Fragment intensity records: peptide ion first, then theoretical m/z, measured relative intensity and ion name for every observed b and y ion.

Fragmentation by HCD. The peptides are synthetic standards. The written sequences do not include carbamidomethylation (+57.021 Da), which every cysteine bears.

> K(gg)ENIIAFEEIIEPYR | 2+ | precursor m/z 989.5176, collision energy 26
x=175.119 y=4 "y1"
x=372.188 y=23 "b2"
x=435.235 y=45 "y3"
x=486.231 y=11 "b3"
x=564.278 y=39 "y4"
x=599.315 y=46 "b4"
x=677.362 y=21 "y5"
x=712.399 y=61 "b5"
x=783.436 y=30 "b6"
x=790.446 y=11 "y6"
x=919.488 y=12 "y7"
x=930.504 y=19 "b7"
x=1048.531 y=32 "y8"
x=1059.547 y=8 "b8"
x=1188.589 y=8 "b9"
x=1195.599 y=49 "y9"
x=1266.636 y=100 "y10"
x=1301.674 y=15 "b10"
x=1379.721 y=65 "y11"
x=1414.758 y=19 "b11"
x=1492.805 y=12 "y12"
x=1543.800 y=15 "b12"
x=1606.848 y=26 "y13"
x=1735.890 y=4 "y14"

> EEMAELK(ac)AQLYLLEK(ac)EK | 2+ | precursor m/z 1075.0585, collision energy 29
x=147.113 y=3 "y1"
x=259.092 y=43 "b2"
x=276.155 y=12 "y2"
x=390.133 y=26 "b3"
x=446.261 y=47 "y3"
x=461.170 y=21 "b4"
x=575.304 y=46 "y4"
x=590.213 y=27 "b5"
x=688.388 y=42 "y5"
x=703.297 y=17 "b6"
x=801.472 y=37 "y6"
x=873.402 y=14 "b7"
x=944.439 y=9 "b8"
x=964.535 y=56 "y7"
x=1077.619 y=40 "y8"
x=1185.582 y=8 "b10"
x=1205.678 y=46 "y9"
x=1276.715 y=100 "y10"
x=1446.820 y=53 "y11"
x=1559.904 y=22 "y12"
x=1688.947 y=10 "y13"

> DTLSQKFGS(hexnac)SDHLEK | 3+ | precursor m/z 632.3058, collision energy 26
x=217.082 y=61 "b2"
x=276.155 y=23 "y2"
x=330.166 y=8 "b3"
x=389.239 y=9 "y3"
x=417.198 y=22 "b4"
x=526.298 y=83 "y4"
x=728.357 y=11 "y6"
x=739.860 y=12 "y11 2+"
x=783.376 y=100 "y12 2+"
x=820.420 y=32 "b7"
x=839.918 y=85 "y13 2+"
x=1167.553 y=29 "b9"

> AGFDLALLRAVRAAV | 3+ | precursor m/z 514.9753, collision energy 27
x=129.066 y=8 "b2"
x=276.134 y=3 "b3"
x=391.161 y=5 "b4"
x=428.280 y=3 "y8 2+"
x=484.822 y=10 "y9 2+"
x=504.245 y=2 "b5"
x=520.340 y=38 "y10 2+"
x=576.882 y=48 "y11 2+"
x=586.367 y=1 "y6"
x=634.396 y=100 "y12 2+"
x=707.930 y=48 "y13 2+"
x=736.441 y=62 "y14 2+"

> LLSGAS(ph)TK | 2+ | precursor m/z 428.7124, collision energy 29
x=147.113 y=14 "y1"
x=227.175 y=52 "b2"
x=248.160 y=16 "y2"
x=415.159 y=3 "y3"
x=543.217 y=10 "y5"
x=630.249 y=100 "y6"
x=743.333 y=25 "y7"

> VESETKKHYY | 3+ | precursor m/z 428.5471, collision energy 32
x=182.081 y=50 "y1"
x=229.118 y=40 "b2"
x=345.145 y=89 "y2"
x=420.224 y=38 "y6 2+"
x=482.203 y=71 "y3"
x=484.745 y=22 "y7 2+"
x=528.261 y=100 "y8 2+"
x=592.783 y=92 "y9 2+"
x=610.298 y=40 "y4"
x=839.441 y=61 "y6"
x=968.484 y=23 "y7"

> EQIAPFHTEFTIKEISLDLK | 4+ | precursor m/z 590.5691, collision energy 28
x=147.113 y=5 "y1"
x=258.108 y=7 "b2"
x=260.197 y=32 "y2"
x=473.284 y=4 "y8 2+"
x=558.642 y=9 "y14 3+"
x=575.340 y=5 "y5"
x=607.665 y=6 "y15 3+"
x=640.016 y=100 "y16 3+"
x=653.884 y=4 "y11 2+"
x=663.695 y=69 "y17 3+"
x=688.424 y=5 "y6"
x=701.389 y=16 "y18 3+"
x=707.854 y=5 "b12 2+"
x=768.930 y=11 "y13 2+"
x=817.467 y=11 "y7"
x=837.459 y=16 "y14 2+"
x=910.993 y=6 "y15 2+"
x=945.562 y=5 "y8"
x=959.520 y=11 "y16 2+"